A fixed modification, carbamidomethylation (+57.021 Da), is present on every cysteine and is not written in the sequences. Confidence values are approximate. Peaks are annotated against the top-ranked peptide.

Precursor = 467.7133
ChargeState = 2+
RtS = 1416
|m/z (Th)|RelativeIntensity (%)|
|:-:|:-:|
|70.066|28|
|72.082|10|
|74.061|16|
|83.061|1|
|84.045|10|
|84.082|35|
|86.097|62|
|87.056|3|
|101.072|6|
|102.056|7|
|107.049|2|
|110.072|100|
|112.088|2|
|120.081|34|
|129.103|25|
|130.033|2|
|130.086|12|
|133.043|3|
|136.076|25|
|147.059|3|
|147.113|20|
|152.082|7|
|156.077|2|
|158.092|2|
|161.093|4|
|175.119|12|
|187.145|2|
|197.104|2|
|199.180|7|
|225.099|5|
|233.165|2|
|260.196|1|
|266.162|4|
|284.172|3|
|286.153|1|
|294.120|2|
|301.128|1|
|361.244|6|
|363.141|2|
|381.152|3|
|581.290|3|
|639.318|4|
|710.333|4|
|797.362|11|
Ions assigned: y1 +R 175.119; y4 +FMQ 581.290; y5 +E 710.333; y6 +S 797.362; b2 +HS 225.099; y1-NH3 158.092; y2-NH3 286.153; a2 197.104; imm. E-H2O 84.045; imm. Q 101.072; imm. E 102.056; imm. H 110.072; imm. R-NH3 112.088; imm. F 120.081
Rank 1: HSEFMQR - strong
Chemical formula: C39H59N13O12S
Error: -0.7 ppm
Share of listed intensity explained: 40%

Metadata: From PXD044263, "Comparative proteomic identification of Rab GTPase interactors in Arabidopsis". The sample is from Arabidopsis thaliana. The sample: strain: Col-0; material: roots; treatment: naphthyl acetic acid; dose: 5 µM; time: 3 days after treatment (17 days growth); medium: 0.3x Murashige and Skoog, 1% sucrose, liquid; extract: anti-GFP co-immunoprecipitation of crosslinked microsomes. Digest: trypsin. Recorded on Q Exactive.